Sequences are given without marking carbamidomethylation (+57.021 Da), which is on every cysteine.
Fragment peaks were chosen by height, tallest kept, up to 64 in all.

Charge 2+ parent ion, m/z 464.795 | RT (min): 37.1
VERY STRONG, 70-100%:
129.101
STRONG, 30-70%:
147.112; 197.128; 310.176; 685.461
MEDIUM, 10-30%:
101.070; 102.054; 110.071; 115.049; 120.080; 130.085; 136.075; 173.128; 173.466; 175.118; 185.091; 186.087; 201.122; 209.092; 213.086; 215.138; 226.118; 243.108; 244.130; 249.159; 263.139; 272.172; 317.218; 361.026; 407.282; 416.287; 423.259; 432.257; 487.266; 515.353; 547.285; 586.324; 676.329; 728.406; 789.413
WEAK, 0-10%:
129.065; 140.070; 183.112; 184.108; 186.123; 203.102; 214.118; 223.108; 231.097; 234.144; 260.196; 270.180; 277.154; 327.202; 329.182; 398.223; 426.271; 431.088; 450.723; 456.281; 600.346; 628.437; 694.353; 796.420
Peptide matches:
  DKGIVVGIK (very strong)
Backbone bonds with an ion: 8 of 8; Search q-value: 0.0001; Residues the ladder does not order: none
Peaks accounted for: {"y1-H2O": 129.10, "y1-NH3": 130.09, "y1": 147.11, "b2-H2O": 226.12, "b2": 244.13, "y2": 260.20, "GIV internal": 270.18, "y3": 317.22, "y8++": 407.28, "y4": 416.29, "p-NH3++": 456.28, "y5": 515.35, "y6": 628.44, "y7": 685.46}
Likely co-fragmented peptide: ELETELEDERK (3+), giving y3 432.26, y4 547.29, y5 676.33, y6 789.41

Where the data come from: The sample originates from Labeo rohita. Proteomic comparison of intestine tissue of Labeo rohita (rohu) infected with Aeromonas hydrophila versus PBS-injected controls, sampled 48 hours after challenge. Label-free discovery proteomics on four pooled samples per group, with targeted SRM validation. Conditions of this sample: material: intestine tissue; treatment: vehicle (PBS injection); time: 48 hours post infection. Proteins were digested with trypsin. The instrument in this experiment was Orbitrap Fusion; ions were fragmented by HCD.